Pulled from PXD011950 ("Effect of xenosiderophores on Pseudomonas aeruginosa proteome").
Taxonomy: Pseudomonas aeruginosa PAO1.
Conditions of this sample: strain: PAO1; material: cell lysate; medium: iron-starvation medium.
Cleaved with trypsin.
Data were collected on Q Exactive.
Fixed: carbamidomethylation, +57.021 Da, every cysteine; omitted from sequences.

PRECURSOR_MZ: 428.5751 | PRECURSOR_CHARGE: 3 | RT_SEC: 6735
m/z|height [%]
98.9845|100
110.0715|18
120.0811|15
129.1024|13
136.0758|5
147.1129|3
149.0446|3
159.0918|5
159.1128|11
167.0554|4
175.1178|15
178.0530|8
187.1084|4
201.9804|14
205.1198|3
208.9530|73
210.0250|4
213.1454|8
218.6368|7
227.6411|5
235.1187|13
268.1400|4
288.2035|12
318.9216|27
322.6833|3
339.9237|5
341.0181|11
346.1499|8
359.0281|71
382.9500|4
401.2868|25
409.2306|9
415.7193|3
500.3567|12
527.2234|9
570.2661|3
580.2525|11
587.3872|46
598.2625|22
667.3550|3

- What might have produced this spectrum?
  1. HPEYAVSVLLR - very high

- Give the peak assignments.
  175.1178: y1, 288.2035: y2, 401.2868: y3, 500.3567: y4, 587.3872: y5, 235.1187: b2, 527.2234: b4, 598.2625: b5, 346.1499: b3-H2O, 580.2525: b5-H2O, 570.2661: a5, 110.0715: immonium H, 136.0758: immonium Y

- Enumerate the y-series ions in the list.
  y1, y2, y3, y4 and y5.

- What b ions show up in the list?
  b2, b4 and b5.

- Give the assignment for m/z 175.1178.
  m/z 175.1178 = y1; the last residue (R), charge 1+.

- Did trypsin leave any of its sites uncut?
  No.